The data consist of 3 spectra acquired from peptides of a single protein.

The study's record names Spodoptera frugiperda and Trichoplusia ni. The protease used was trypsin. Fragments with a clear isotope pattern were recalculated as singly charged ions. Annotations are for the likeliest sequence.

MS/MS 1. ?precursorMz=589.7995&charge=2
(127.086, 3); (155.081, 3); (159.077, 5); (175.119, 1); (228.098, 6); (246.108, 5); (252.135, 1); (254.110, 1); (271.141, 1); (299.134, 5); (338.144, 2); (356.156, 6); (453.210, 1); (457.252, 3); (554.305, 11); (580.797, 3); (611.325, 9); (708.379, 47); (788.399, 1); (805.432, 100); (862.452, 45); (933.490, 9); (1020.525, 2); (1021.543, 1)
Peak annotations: 127.086: internal GP-28 | 155.081: internal GP | 159.077: b2 | 175.119: y1 | 228.098: b3-18 | 246.108: b3 | 252.135: internal GPP | 299.134: b4-18 | 356.156: b5-18 | 453.210: b6-18 | 457.252: y4 | 554.305: y5 | 580.797: precursor-18^2 | 611.325: y6 | 708.379: y7 | 788.399: y8-17 | 805.432: y8 | 862.452: y9 | 933.490: y10 | 1020.525: y11
Candidates, best first:
  TGSAGPPGPPGQR | very strong

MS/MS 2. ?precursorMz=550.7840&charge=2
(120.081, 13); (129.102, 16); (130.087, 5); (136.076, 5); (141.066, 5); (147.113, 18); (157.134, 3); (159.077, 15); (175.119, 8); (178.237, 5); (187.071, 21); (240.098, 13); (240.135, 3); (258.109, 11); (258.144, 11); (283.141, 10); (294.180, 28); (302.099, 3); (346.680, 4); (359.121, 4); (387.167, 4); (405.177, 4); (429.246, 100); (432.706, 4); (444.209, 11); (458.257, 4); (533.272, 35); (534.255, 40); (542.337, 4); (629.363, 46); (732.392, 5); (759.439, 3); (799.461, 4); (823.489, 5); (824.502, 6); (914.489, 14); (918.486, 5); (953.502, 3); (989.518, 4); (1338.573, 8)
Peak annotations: 129.102: y1-18 | 130.087: y1-17 | 147.113: y1 | 159.077: a2 | 187.071: b2 | 258.144: y2-17 | 283.141: internal PGQ | 302.099: b3 | 359.121: b4 | 429.246: y4 | 542.337: y5 | 629.363: y6 | 799.461: y8 | 914.489: y9
Candidates, best first:
  GEDGISIPGQK | very strong

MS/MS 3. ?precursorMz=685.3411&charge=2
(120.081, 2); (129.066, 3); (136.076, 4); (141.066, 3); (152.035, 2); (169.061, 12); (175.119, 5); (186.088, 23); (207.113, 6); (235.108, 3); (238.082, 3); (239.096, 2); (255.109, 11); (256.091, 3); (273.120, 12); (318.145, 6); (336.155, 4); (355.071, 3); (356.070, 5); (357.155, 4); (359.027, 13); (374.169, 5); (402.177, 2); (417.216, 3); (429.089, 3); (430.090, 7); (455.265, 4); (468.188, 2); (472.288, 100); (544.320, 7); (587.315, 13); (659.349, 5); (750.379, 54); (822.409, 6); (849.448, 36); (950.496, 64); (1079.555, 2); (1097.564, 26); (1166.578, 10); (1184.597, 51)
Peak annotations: 120.081: F immonium | 136.076: Y immonium | 169.061: b2-17 | 175.119: y1 | 186.088: b2 | 207.113: internal SF-28 | 235.108: internal SF | 255.109: b3-18 | 256.091: b3-17 | 273.120: b3 | 318.145: internal SFT-18 | 336.155: internal SFT | 402.177: b4-18 | 455.265: y4-17 | 472.288: y4 | 587.315: y5 | 750.379: y6 | 849.448: y7 | 950.496: y8 | 1079.555: y9-18 | 1097.564: y9 | 1166.578: y10-18 | 1184.597: y10
Candidates, best first:
  GQSFTVYDPVTR | very strong

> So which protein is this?
Collagen alpha-1(IV) chain (LOC113501210, A0A7E5WBL6, Trichoplusia ni).